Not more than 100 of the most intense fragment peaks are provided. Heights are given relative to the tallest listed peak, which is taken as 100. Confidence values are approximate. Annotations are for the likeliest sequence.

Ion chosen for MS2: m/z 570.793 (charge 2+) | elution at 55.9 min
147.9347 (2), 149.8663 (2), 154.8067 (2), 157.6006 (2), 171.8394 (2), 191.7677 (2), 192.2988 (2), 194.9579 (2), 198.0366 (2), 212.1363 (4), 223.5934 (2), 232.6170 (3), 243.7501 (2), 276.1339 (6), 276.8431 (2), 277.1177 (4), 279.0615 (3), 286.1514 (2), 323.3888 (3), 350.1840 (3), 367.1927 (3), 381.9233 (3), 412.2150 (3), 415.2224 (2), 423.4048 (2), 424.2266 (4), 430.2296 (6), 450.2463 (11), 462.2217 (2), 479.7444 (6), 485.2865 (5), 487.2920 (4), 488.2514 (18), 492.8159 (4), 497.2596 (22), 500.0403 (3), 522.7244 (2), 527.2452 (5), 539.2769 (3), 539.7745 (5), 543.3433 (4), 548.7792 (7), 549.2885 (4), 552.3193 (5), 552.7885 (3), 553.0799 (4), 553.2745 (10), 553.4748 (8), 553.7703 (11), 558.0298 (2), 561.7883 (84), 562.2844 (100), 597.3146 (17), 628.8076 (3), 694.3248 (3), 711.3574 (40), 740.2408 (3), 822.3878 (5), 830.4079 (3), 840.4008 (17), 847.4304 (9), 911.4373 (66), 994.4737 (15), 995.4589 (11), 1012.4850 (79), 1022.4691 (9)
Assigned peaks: 450.25: y3+ +RQF; 597.31: y4+ +F; 711.36: y5+ +N; 840.40: y6+ +E; 911.44: y7+ +A; 1012.49: y8+ +T; 430.23: b4+; 424.23: b7++ +NFR; 488.25: b8++ +Q; 276.13: y2-H2O+; 277.12: y2-NH3+; 694.32: y5-NH3+; 822.39: y6-H2O+; 994.47: y8-H2O+; 995.46: y8-NH3+; 212.14: b2-H2O+; 412.22: b4-H2O+; 527.25: b5-NH3+; 830.41: b7-NH3+; 415.22: b7-H2O++; 479.74: b8-NH3++; 561.79: precursor-H2O++; 562.28: precursor-NH3++
Candidate: KTAENFRQF
Chance of being right: 99%
Formula: C51H77N15O15 | Calculated mass: 1139.5724 Da | Share of listed intensity explained: 74% | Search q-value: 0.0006 | Protein match: Peptidyl-prolyl cis-trans isomerase H (PPIH, O43447) | Position in protein: 38-46 | Protein's organism: Homo sapiens | Precursor neutral mass: 1139.571 Da | Order taken from the database: none

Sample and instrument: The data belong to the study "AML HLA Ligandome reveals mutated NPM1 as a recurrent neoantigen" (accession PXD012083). Species sampled: Homo sapiens. Recorded for this sample: material: peripheral blood mononuclear cells; clinical group: acute myeloid leukemia; extract: HLA-bound peptides (immunoprecipitation). These peptides were analyzed without prior protease digestion. Fragmented using CID.